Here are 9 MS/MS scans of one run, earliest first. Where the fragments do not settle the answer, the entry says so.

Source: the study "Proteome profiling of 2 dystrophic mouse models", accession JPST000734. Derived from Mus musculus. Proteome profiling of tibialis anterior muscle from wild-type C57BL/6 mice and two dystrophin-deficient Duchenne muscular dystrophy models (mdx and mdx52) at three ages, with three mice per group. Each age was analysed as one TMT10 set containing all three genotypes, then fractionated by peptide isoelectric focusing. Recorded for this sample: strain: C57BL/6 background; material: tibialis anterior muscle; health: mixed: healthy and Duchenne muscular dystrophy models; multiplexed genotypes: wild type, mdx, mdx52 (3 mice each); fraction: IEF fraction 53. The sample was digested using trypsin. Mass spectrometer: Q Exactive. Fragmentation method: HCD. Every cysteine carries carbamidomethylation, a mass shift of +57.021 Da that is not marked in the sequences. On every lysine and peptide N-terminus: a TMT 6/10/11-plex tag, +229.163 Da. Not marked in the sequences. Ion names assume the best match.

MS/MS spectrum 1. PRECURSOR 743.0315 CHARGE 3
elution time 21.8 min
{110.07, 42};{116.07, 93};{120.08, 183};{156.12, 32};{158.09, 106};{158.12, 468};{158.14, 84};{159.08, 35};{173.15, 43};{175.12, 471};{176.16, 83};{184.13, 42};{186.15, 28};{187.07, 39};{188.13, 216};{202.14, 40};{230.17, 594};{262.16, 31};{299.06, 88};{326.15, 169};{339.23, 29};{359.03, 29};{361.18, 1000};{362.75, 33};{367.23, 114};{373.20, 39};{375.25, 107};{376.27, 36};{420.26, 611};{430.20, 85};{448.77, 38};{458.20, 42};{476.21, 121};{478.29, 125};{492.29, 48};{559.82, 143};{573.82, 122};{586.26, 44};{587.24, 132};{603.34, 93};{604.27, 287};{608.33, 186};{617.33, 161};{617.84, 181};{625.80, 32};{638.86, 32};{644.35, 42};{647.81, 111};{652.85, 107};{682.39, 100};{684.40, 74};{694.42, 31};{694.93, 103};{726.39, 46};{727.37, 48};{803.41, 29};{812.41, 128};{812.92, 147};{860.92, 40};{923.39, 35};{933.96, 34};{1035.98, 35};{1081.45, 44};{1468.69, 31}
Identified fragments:
  175.12 y1
  361.18 y3
  476.21 y4
  604.27 y5
  923.39 y8
  1081.45 y10
  367.23 b1
  362.75 b2^2
  420.26 b3^2
  448.77 b4^2
  492.29 b5^2
  573.82 b6^2
  617.33 b7^2
  652.85 b8^2
  726.39 b9^2
  812.41 b11^2
  933.96 b13^2
  158.09 y1-17
  458.20 y4-18
  586.26 y5-18
  587.24 y5-17
  608.33 b7-18^2
  803.41 b11-18^2
  339.23 a1
  159.08 SA internal
  187.07 GE internal
  110.07 H immonium
  120.08 F immonium
  230.17 whole tag
  617.84 b7^2 iso1
  812.92 b11^2 iso1
Suggested sequence: HKDGSYSAFGDQN[Deamidated]GER
Confidence: confident
Next best: -
Mods: deamidation on N13
Matched intensity: 65%
Bond coverage: 13 of 15
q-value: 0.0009

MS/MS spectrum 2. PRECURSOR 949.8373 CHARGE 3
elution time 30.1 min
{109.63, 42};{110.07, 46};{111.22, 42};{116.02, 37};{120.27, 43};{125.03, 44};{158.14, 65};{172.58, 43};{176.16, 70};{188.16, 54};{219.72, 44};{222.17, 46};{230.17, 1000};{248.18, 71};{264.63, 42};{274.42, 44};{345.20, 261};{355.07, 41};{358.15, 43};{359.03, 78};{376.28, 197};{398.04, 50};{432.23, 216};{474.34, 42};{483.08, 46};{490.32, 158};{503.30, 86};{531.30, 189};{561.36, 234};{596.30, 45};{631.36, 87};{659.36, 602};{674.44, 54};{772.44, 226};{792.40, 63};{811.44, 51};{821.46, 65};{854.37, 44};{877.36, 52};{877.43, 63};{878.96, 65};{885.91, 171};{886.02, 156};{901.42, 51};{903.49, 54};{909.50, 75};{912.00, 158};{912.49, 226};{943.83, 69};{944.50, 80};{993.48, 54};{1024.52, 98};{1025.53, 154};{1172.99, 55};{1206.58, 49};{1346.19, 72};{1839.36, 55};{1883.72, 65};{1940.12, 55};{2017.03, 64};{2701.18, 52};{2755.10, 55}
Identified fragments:
  376.28 y1
  490.32 y2
  561.36 y3
  674.44 y4
  912.00 y12^2
  345.20 b1
  432.23 b2
  531.30 b3
  659.36 b4
  772.44 b5
  909.50 b6
  1024.52 b7
  503.30 a3
  631.36 a4
  943.83 precursor-17^3
  110.07 H immonium
  230.17 whole tag
  912.49 y12^2 iso1
  1025.53 b7 iso1
Suggested sequence: DSVQIHDTTGKDCQEIANK as its M+1 isotope
Confidence: confident
Next best: -
Mods: only the fixed ones
Matched intensity: 62%
Bond coverage: 11 of 18
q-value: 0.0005
Protein match: Fibrinogen gamma chain (Fgg, Q8VCM7)

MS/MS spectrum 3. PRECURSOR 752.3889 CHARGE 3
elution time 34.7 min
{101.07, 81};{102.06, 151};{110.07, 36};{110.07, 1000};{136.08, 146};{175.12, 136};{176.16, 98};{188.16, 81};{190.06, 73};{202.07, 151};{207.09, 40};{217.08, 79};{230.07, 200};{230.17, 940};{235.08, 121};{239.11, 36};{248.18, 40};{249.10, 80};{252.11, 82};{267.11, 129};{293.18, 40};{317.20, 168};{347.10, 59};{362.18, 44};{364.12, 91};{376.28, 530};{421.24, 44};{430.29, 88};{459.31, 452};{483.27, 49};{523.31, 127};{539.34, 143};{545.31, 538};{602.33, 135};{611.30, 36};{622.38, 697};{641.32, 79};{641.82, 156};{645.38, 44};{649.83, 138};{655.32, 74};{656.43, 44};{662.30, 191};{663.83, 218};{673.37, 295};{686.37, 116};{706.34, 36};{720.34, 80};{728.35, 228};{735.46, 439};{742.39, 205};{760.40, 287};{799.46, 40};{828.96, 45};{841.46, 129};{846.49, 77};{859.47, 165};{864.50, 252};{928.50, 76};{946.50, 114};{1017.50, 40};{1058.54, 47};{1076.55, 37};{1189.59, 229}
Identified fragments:
  376.28 y1
  523.31 y2
  686.37 y3
  799.46 y4
  928.50 y5
  317.20 b1
  430.29 b2
  545.31 b3
  602.33 b4
  673.37 b5
  760.40 b6
  859.47 b7
  946.50 b8
  1189.59 b10
  663.83 b11^2
  728.35 b12^2
  459.31 y2-64
  622.38 y3-64
  735.46 y4-64
  864.50 y5-64
  742.39 b6-18
  841.46 b7-18
  655.32 b11-17^2
  645.38 a5
  217.08 SE internal
  239.11 HE-28 internal
  249.10 HE-18 internal
  252.11 NH internal
  267.11 HE internal
  102.06 E immonium
  110.07 H immonium
  136.08 Y immonium
  230.17 whole tag
Suggested sequence: SLDGASVSENHEIYM[Oxidation]K as its M+1 isotope
Confidence: confident
Next best: -
Mods: oxidation on M15
Matched intensity: 77%
Bond coverage: 14 of 15
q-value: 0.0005

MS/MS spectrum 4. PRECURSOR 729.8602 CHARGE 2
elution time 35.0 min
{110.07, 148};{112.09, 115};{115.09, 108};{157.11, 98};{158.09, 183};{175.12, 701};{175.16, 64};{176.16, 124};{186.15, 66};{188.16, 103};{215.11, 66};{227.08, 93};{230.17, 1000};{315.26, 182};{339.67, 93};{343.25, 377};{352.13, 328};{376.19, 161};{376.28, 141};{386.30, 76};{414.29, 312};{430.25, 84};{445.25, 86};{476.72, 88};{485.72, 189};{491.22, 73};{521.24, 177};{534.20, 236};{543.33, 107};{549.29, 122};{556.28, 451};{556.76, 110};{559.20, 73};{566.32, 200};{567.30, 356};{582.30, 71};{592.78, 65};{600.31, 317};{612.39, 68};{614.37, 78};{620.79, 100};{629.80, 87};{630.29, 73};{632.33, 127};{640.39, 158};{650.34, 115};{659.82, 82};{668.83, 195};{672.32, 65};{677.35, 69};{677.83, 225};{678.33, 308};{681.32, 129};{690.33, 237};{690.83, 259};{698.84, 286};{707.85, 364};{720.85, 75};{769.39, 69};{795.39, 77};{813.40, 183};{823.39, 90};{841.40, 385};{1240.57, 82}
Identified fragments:
  175.12 y1
  343.25 b1
  414.29 b2
  678.33 b4
  841.40 b5
  157.11 y1-18
  158.09 y1-17
  600.31 y6-18
  823.39 b5-18
  315.26 a1
  386.30 a2
  650.34 a4
  813.40 a5
  720.85 precursor-18^2
  112.09 R-17 immonium
  230.17 whole tag
Suggested sequence: LAPEYEAAATR + a calcium ion in place of two protons (+37.947 Da) (site open)
Confidence: fairly confident
Next best: -
Protein match: Protein disulfide-isomerase A3 (Pdia3, P27773)

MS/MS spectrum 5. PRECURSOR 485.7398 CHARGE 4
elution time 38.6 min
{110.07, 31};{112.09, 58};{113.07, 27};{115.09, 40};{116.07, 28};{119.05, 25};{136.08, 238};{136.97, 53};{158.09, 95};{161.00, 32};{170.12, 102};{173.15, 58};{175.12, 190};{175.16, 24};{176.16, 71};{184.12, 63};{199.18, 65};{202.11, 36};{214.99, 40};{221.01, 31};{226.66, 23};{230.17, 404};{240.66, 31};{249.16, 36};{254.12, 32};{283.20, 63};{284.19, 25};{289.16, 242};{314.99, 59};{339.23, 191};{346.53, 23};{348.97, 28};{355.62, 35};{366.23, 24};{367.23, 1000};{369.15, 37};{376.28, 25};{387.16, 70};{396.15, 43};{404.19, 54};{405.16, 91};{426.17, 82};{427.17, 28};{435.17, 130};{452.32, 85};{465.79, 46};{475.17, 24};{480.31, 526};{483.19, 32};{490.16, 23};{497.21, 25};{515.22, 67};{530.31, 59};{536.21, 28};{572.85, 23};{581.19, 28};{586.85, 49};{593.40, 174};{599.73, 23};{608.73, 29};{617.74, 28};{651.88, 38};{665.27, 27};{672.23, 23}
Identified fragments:
  175.12 y1
  289.16 y3
  404.19 y4
  435.17 y8^2
  536.21 y10^2
  617.74 y11^2
  367.23 b1
  184.12 b1^2
  480.31 b2
  240.66 b2^2
  593.40 b3
  158.09 y1-17
  387.16 y4-17
  426.17 y8-18^2
  608.73 y11-18^2
  665.27 y12-18^2
  339.23 a1
  452.32 a2
  110.07 H immonium
  112.09 R-17 immonium
  136.08 Y immonium
  230.17 whole tag
Suggested sequence: HILIYSDVAQEDGGR and a calcium ion in place of two protons (+37.947 Da), position not fixed by the fragments
Confidence: fairly confident
Next best: -
Protein match: Myosin-binding protein C, fast-type (Mybpc2, Q5XKE0)

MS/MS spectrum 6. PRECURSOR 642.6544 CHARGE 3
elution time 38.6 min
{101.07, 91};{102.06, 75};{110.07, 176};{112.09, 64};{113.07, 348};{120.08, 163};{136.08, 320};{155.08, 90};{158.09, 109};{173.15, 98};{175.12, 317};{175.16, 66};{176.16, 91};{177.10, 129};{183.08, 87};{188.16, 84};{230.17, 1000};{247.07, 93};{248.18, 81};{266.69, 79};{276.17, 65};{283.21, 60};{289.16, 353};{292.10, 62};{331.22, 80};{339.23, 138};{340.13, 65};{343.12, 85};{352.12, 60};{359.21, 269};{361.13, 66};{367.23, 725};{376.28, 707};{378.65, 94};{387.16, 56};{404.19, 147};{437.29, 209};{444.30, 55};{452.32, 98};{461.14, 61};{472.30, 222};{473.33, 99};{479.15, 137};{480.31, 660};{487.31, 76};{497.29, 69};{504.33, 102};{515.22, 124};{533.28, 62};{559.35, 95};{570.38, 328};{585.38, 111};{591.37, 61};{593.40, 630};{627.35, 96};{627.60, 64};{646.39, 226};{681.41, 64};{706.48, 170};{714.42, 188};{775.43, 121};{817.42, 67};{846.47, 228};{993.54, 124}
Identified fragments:
  175.12 y1
  289.16 y3
  404.19 y4
  378.65 y7^2
  367.23 b1
  480.31 b2
  593.40 b3
  706.48 b4
  158.09 y1-17
  387.16 y4-17
  339.23 a1
  452.32 a2
  101.07 Q immonium
  110.07 H immonium
  112.09 R-17 immonium
  136.08 Y immonium
  230.17 whole tag
Suggested sequence: HILIYSDVAQEDGGR and an aluminium ion in place of three protons (+23.958 Da), position not fixed by the fragments
Confidence: fairly confident
Next best: -
Protein match: Myosin-binding protein C, fast-type (Mybpc2, Q5XKE0)

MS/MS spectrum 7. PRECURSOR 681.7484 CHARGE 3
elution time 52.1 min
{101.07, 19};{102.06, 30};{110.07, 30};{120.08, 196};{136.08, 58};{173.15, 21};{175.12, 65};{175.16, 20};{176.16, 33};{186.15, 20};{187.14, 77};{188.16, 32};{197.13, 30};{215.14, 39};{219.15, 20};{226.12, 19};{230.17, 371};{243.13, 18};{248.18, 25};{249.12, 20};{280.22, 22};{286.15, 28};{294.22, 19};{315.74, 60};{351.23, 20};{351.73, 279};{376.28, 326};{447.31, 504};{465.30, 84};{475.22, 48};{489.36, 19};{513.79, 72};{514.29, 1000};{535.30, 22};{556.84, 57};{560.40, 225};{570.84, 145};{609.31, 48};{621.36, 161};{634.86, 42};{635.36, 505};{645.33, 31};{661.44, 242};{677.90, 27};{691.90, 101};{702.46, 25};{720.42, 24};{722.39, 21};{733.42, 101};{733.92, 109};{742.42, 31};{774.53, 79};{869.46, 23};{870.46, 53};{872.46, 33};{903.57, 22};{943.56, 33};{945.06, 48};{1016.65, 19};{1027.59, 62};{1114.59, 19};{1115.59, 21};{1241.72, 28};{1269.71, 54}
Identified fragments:
  376.28 y1
  447.31 y2
  560.40 y3
  661.44 y4
  774.53 y5
  903.57 y6
  1016.65 y7
  294.22 b1^2
  702.46 b2
  351.73 b2^2
  1027.59 b5
  514.29 b5^2
  570.84 b6^2
  1269.71 b7
  635.36 b7^2
  691.90 b8^2
  742.42 b9^2
  733.42 b9-18^2
  1241.72 a7
  187.14 LT-28 internal
  197.13 LT-18 internal
  215.14 LT internal
  243.13 LE internal
  102.06 E immonium
  230.17 whole tag
  733.92 b9-18^2 iso1
Suggested sequence: KDID[Dehydrated]DLELTLAK
Confidence: tentative
Next best: KDIDD[Dehydrated]LELTLAK (tentative)
The doubt is over which residue is modified.

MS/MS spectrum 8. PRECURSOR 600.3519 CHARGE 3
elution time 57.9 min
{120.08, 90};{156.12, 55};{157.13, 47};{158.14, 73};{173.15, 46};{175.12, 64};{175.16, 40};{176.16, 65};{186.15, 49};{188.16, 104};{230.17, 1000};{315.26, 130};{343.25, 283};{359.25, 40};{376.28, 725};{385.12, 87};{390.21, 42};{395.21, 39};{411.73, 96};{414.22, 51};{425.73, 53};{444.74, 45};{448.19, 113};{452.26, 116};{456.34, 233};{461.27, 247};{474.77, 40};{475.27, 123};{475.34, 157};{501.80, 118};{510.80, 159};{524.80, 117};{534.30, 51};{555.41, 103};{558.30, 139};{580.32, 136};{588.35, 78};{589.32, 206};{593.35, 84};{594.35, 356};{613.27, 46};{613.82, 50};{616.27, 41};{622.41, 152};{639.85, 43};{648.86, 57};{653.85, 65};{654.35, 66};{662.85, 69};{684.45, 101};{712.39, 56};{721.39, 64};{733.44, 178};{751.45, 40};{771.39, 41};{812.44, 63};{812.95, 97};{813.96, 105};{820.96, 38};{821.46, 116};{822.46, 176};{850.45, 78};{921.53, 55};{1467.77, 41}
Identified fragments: nothing assigned
Suggested sequence: none found

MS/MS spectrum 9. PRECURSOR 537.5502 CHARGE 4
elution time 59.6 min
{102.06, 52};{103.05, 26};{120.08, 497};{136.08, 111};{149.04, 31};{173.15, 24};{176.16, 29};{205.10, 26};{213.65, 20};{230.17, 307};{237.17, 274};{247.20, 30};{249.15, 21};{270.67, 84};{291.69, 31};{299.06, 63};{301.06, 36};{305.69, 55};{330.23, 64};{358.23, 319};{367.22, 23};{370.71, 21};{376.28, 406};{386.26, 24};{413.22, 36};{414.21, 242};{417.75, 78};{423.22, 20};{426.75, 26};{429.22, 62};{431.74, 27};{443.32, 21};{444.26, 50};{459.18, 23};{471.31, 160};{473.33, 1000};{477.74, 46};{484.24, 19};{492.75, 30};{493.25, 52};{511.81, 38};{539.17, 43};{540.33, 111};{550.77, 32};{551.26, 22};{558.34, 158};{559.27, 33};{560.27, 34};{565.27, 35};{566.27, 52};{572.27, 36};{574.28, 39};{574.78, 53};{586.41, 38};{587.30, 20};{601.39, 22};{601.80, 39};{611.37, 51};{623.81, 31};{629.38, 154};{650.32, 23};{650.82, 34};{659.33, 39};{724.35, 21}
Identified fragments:
  376.28 y1
  473.33 y2
  237.17 y2^2
  586.41 y3
  426.75 y5^2
  511.81 y7^2
  358.23 b1
  471.31 b2
  558.34 b3
  629.38 b4
  417.75 y5-18^2
  540.33 b3-18
  611.37 b4-18
  330.23 a1
  443.32 a2
  601.39 a4
  205.10 FG internal
  102.06 E immonium
  120.08 F immonium
  136.08 Y immonium
  230.17 whole tag
Suggested sequence: QLSAFGEYVAEILPK, carrying an aluminium ion in place of three protons (+23.958 Da) at an undetermined site
Confidence: fairly confident
Next best: -
Protein match: NADH dehydrogenase [ubiquinone] iron-sulfur protein 3, mitochondrial (Ndufs3, Q9DCT2)